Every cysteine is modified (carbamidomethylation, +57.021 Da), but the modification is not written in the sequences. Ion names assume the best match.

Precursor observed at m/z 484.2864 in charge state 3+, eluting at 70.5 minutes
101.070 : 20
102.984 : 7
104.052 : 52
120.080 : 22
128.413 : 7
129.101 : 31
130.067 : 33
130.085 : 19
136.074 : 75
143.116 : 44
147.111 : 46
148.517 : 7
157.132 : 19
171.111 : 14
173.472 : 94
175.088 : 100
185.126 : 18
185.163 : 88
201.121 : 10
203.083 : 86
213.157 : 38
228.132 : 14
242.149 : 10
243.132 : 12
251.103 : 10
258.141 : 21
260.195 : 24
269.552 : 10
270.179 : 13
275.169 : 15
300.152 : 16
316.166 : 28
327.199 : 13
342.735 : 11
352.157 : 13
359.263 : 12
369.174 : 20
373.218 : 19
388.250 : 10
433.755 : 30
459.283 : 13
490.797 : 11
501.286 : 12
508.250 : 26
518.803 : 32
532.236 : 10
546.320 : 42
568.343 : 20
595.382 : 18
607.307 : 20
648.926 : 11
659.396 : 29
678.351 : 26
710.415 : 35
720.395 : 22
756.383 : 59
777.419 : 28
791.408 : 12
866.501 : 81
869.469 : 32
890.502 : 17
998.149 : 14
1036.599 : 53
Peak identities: y1 147.111 | y2 260.195 | y3 359.263 | y5 595.382 | y6 710.415 | y8 866.501 | y8++ 433.755 | y10 1036.599 | y10++ 518.803 | y11++ 568.343 | b2 203.083 | b3 316.166 | y1-H2O 129.101 | y1-NH3 130.085 | a2 175.088 | GLG internal 228.132 | LVG internal 270.179 | VGLG internal 327.199 | VDH internal 352.157 | M immonium 104.052
First choice: MALVGLGVDHVVLK
Confidence: 99%
Modified residues: none
Monoisotopic mass: 1449.8378 Da
Mass error: -0.3 ppm
Backbone bonds with an ion: 9 of 13
Precursor neutral mass: 1449.837 Da
Order taken from the database: M1-A2, G5-L6, G7-V8, H10-V11

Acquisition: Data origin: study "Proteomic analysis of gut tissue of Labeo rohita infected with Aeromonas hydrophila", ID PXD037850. The origin of the sample is Labeo rohita. The sample: material: intestine tissue; treatment: vehicle (PBS injection); time: 48 hours post infection. Enzyme: trypsin. MS2 spectra: HCD, acquired on Orbitrap Fusion.